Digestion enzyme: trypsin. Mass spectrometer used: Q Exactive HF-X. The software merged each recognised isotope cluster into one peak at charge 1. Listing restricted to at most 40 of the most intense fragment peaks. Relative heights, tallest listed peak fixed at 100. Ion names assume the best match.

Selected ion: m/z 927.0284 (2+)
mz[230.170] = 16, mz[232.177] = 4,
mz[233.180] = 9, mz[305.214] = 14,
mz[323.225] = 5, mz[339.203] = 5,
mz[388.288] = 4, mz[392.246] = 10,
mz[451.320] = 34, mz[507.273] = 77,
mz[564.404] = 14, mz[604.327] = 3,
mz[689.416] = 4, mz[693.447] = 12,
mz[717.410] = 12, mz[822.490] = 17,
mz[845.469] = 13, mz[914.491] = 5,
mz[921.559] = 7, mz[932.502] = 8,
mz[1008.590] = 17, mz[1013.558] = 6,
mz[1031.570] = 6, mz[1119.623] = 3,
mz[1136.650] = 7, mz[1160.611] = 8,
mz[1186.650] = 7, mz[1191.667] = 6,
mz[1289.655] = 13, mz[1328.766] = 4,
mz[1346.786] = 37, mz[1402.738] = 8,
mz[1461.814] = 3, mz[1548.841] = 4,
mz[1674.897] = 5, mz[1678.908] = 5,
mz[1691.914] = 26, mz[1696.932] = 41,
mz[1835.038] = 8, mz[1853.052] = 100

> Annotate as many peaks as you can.
| m/z | ion |
|---|---|
| 451.320 | y1 +K(+304.21) |
| 564.404 | y2 +L |
| 693.447 | y3 +E |
| 822.490 | y4 +E |
| 921.559 | y5 +V |
| 1008.590 | y6 +S |
| 1136.650 | y7 +Q |
| 1346.786 | y9 +PL |
| 1461.814 | y10 +D |
| 392.246 | b1 +(+304.21)-S |
| 507.273 | b2 +D |
| 604.327 | b3 +P |
| 717.410 | b4 +L |
| 845.469 | b5 +Q |
| 932.502 | b6 +S |
| 1031.570 | b7 +V |
| 1160.611 | b8 +E |
| 1289.655 | b9 +E |
| 1402.738 | b10 +L |
| 1119.623 | y7-NH3 |
| 1328.766 | y9-H2O |
| 914.491 | b6-H2O |
| 1013.558 | b7-H2O |
| 689.416 | a4 |
| 1853.052 | p |
| 339.203 | internal PLQ |
| 305.214 | whole tag |

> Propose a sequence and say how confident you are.
(+304.21)-SDPLQSVEELK(+304.21)
Posterior probability: 99%

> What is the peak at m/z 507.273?
m/z 507.273 corresponds to b2, i.e. the first 2 residues (SD), charge 1+.

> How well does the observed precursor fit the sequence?
Theoretical m/z = 927.0292, thus error = -0.9 ppm.